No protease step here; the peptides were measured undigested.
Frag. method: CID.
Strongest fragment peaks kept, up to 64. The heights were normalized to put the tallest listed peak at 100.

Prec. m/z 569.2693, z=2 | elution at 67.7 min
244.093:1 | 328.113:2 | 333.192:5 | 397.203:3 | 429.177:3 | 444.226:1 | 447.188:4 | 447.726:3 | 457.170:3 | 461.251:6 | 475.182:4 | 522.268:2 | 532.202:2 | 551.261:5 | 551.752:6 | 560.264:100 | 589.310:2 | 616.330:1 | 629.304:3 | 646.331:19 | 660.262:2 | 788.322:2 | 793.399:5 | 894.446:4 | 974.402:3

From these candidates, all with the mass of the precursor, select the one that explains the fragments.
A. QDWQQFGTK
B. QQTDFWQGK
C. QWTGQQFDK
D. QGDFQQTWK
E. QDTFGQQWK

(E)

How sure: 0.99
Ions assigned:
m/z 244.093: b2
m/z 328.113: b3-NH3
m/z 333.192: y2
m/z 397.203: y6++
m/z 444.226: y3-NH3
m/z 447.726: y7++
m/z 461.251: y3
m/z 475.182: b4-NH3
m/z 532.202: b5-NH3
m/z 560.264: prec-H2O++
m/z 589.310: y4
m/z 629.304: y5-NH3
m/z 646.331: y5
m/z 660.262: b6-NH3
m/z 788.322: b7-NH3
m/z 793.399: y6
m/z 894.446: y7
m/z 974.402: b8-NH3